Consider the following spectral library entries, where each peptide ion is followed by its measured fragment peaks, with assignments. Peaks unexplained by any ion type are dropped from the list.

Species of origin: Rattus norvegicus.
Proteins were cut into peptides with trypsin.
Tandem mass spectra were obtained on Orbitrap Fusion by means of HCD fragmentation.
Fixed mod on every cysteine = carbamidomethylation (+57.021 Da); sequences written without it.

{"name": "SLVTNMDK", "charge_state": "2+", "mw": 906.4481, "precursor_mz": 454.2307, "peaks": [[173.128, 100, "a2"], [707.338, 56, "y6"], [201.123, 33, "b2"], [608.269, 31, "y5"], [129.103, 12, "y1-H2O"], [507.226, 12, "y4"], [262.140, 9, "y2"], [147.113, 8, "y1"], [315.167, 6, "internal VTN"], [689.333, 6, "y6-H2O"], [393.181, 6, "y3"], [297.157, 6, "internal VTN-H2O"]]}
Est. probability: 0.99

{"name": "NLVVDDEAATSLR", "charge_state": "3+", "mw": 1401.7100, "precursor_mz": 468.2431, "peaks": [[284.161, 100, "internal TSL-H2O"], [200.139, 84, "a2"], [476.283, 66, "y4"], [547.320, 61, "y5"], [228.134, 45, "b2"], [327.204, 40, "b3"], [459.255, 38, "y4-NH3"], [959.442, 36, "y9-H2O"], [618.353, 33, "y6"], [529.315, 30, "y5-H2O"], [600.345, 27, "y6-H2O"], [175.119, 26, "y1"], [302.172, 22, "internal TSL"], [375.234, 21, "y3"], [977.448, 21, "y9"], [844.415, 15, "y8-H2O"], [656.326, 10, "b6"]]}
Est. probability: 0.99

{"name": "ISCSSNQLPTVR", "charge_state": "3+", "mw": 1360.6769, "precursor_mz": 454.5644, "peaks": [[472.287, 100, "y4"], [175.119, 23, "y1"], [236.647, 14, "y4^2+"], [777.326, 11, "b7"], [585.373, 9, "y5"], [201.123, 8, "b2"], [760.296, 6, "b7-NH3"], [649.259, 5, "b6"], [375.234, 5, "y3"], [257.163, 3, "y2-NH3"]]}
Est. probability: 0.99

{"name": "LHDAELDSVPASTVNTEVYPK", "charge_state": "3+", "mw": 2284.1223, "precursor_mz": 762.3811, "peaks": [[653.335, 100, "y12^2+"], [1305.657, 86, "y12"], [980.469, 84, "b9"], [962.460, 74, "b9-H2O"], [881.397, 71, "b8"], [863.397, 71, "b8-H2O"], [1137.574, 55, "y10"], [244.166, 53, "y2"], [850.432, 46, "y7"], [169.098, 39, "internal PA"], [794.365, 35, "b7"], [949.502, 31, "y8"], [256.129, 31, "internal PAS"], [851.423, 26, "y16-H2O^2+"], [679.344, 26, "b6"], [644.334, 23, "y12-H2O^2+"], [566.256, 23, "b5"], [141.103, 23, "internal PA-CO"], [432.195, 23, "b8-H2O^2+"], [1208.608, 19, "y11"], [1050.556, 19, "y9"], [238.119, 19, "internal PAS-H2O"], [136.076, 16, "imm Y"], [147.113, 15, "y1"]]}
Est. probability: 0.99